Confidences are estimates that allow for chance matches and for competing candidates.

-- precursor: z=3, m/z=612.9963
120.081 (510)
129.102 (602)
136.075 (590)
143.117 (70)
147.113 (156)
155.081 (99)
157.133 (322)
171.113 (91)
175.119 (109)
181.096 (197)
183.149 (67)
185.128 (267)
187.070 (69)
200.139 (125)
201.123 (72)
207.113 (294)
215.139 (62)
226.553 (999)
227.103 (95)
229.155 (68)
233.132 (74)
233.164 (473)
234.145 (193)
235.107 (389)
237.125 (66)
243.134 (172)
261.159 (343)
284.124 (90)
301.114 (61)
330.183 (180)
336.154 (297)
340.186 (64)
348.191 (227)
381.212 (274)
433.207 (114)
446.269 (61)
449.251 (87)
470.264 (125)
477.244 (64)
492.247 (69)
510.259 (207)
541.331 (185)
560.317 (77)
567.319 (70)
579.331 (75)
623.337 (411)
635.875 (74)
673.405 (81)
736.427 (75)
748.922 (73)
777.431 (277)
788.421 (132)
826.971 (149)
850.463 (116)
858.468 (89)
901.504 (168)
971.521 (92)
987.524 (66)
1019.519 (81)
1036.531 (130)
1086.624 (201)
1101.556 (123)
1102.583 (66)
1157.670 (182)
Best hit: VKLEAPYGENILEFSK
Certainty: 99%
Could also be: nothing close
Modifications: none; Chemical formula: C85H133N19O26; Calculated monoisotopic mass: 1835.9669 Da; Explained intensity: 35%; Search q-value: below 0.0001; Protein match: Asp23/Gls24 family envelope stress response protein (Ferpe_0333, H9UAD1); Location: 53-68; Protein's organism: Fervidobacterium pennivorans; Specificity: one end was not made by the enzyme; Residues the ladder does not order: V1-A5, P6-Y7
Annotation: {"147.113": "y1 +K", "234.145": "y2 +S", "381.212": "y3 +F", "510.259": "y4 +E", "623.337": "y5 +L", "736.427": "y6 +I", "850.463": "y7 +N", "1036.531": "y9 +GE", "541.331": "b5", "858.468": "b8 +PYG", "987.524": "b9 +E", "1101.556": "b10 +N", "129.102": "y1-H2O", "492.247": "y4-H2O", "1019.519": "y9-NH3", "301.114": "int. GEN", "470.264": "int. ENIL", "120.081": "imm(F)", "136.075": "imm(Y)"}

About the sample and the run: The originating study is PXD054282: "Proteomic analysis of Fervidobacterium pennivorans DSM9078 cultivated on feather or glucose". Derived from Fervidobacterium pennivorans DSM 9078. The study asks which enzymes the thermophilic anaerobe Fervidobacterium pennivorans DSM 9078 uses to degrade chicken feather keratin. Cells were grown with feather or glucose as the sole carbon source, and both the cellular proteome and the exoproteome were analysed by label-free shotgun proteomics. Recorded for this sample: strain: DSM 9078; genome: CP003260. Proteolysis: trypsin. Source instrument: Orbitrap Exploris 480.